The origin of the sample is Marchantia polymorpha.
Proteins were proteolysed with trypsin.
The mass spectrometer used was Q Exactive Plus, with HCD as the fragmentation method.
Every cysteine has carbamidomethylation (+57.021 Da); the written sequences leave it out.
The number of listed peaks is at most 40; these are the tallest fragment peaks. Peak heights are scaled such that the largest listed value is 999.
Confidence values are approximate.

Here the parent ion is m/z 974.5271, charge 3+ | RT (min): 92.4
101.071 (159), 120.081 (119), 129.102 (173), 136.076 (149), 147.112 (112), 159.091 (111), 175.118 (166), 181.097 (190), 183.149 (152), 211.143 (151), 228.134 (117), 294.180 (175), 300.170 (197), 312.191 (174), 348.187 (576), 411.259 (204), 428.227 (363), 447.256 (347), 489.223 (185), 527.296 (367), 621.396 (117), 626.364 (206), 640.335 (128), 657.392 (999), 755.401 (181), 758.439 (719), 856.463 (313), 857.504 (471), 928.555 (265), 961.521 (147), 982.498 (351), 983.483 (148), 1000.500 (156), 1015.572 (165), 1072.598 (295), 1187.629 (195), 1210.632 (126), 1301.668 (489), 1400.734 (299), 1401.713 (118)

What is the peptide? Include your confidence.
LWQVVESSAPLPTIVNDGSAVTPIVSNK
Match probability: 99%

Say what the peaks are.
147.112,y1
348.187,y3
447.256,y4
657.392,y6
758.439,y7
857.504,y8
1015.572,y10
1072.598,y11
1187.629,y12
1301.668,y13
1400.734,y14
856.463,y17^2
961.521,y19^2
300.170,b2
428.227,b3
527.296,b4
626.364,b5
755.401,b6
1000.500,b9
1210.632,b11
129.102,y1-H2O
982.498,b9-H2O
983.483,b9-NH3
183.149,int. PL-CO
211.143,int. PL
228.134,int. QV
294.180,int. LPT-H2O
312.191,int. LPT
411.259,int. PTIV
621.396,int. PLPTIV
101.071,immonium Q
159.091,immonium W

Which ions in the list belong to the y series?
y1, y3, y4, y6, y7, y8, y10, y11, y12, y13, y14, y17 and y19.

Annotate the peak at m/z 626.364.
m/z 626.364 = b5; the first 5 residues (LWQVV), charge 1+.

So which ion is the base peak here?
The peak at m/z 657.392 is the ion y6, which here means the last 6 residues (PIVSNK), charge 1+.